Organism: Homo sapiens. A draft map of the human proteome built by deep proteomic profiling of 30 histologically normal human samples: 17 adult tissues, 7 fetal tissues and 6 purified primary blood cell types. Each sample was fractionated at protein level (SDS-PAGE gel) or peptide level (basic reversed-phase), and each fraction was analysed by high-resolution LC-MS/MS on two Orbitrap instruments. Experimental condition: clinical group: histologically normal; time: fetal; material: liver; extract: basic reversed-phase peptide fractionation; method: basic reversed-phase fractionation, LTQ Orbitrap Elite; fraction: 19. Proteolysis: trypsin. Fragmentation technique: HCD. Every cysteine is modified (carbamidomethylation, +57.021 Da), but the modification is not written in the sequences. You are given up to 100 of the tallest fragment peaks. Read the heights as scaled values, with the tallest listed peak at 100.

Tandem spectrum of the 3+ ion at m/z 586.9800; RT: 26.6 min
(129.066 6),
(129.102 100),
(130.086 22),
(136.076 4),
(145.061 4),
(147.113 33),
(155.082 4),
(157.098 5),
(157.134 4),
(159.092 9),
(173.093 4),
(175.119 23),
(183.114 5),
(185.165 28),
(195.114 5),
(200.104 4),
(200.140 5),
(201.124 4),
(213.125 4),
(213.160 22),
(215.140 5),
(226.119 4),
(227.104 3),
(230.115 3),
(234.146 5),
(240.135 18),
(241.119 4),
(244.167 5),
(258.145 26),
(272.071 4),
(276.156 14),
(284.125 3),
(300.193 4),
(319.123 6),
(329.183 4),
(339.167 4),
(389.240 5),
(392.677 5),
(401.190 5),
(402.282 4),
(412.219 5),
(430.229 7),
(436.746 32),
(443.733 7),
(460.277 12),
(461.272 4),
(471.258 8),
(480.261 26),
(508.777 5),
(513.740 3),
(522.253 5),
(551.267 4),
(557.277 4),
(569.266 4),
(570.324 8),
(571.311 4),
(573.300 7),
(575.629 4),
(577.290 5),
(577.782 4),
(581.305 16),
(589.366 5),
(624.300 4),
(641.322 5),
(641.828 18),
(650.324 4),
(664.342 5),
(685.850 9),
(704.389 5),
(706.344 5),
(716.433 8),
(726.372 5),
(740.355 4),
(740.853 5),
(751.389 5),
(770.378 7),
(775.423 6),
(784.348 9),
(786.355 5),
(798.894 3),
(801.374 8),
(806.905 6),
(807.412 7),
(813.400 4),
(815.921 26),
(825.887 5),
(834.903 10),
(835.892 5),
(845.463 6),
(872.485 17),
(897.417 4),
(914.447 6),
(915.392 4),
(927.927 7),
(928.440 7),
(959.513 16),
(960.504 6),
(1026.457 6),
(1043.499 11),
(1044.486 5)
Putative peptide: KEEREEIEKQALEK (very high, 99%)
Backbone bonds with an ion: 9 of 13; Source protein: LIM domain only protein 7 (LMO7, Q8WWI1); Residues: 760-773; Organism: Homo sapiens; Precursor neutral mass: 1757.918 Da; Residues whose order the peaks leave open: E3-E6, K9-Q10
Peak annotations: [(129.102, "y1-H2O"), (130.086, "y1-NH3"), (147.113, "y1"), (240.135, "b2-H2O"), (241.119, "b2-NH3"), (258.145, "b2"), (276.156, "y2"), (389.240, "y3"), (392.677, "b6-NH3^2"), (401.190, "b6^2"), (460.277, "y4"), (513.740, "b8-NH3^2"), (522.253, "b8^2"), (570.324, "y5-H2O"), (571.311, "y5-NH3"), (577.290, "b9-H2O^2"), (577.782, "b9-NH3^2"), (581.305, "parent-NH3^3"), (641.322, "b10-H2O^2"), (650.324, "b10^2"), (685.850, "b11^2"), (716.433, "y6"), (751.389, "y12^2"), (784.348, "b6-NH3"), (801.374, "b6"), (806.905, "b13^2"), (807.412, "y13-NH3^2"), (815.921, "y13^2"), (845.463, "y7"), (914.447, "b7"), (1043.499, "b8")]